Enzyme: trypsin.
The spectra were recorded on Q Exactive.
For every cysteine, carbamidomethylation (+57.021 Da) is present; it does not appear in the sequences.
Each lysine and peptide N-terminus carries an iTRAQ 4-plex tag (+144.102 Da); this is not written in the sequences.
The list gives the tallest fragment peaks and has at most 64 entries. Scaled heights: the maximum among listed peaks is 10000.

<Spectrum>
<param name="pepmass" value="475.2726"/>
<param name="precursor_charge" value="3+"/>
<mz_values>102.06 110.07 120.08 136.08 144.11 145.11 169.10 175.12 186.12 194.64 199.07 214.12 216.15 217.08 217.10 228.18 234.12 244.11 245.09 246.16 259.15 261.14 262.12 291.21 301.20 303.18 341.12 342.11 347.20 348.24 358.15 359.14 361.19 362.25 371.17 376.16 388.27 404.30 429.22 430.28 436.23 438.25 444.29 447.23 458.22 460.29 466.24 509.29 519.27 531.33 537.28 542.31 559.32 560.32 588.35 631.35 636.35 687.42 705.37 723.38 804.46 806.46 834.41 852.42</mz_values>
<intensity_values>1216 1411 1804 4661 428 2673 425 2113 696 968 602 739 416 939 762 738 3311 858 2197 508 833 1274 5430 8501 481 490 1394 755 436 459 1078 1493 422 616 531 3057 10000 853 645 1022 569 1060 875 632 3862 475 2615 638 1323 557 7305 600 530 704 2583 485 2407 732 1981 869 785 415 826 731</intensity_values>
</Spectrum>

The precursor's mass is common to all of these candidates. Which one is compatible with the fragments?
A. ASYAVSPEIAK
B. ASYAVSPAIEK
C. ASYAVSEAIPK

C = ASYAVSEAIPK. Matched b and y ions stand at 8 for A, 7 for B and 10 for C.

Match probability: 0.99
Peak annotations: 291.21 is y1 | 388.27 is y2 | 194.64 is y2++ | 216.15 is b1 | 303.18 is b2 | 466.24 is b3 | 537.28 is b4 | 636.35 is b5 | 723.38 is b6 | 852.42 is b7 | 186.12 is y2-NH3++ | 519.27 is b4-H2O | 705.37 is b6-H2O | 834.41 is b7-H2O | 438.25 is a3 | 509.29 is a4 | 199.07 is int. SE-H2O | 217.08 is int. SE | 102.06 is immonium E | 136.08 is immonium Y | 145.11 is intact tag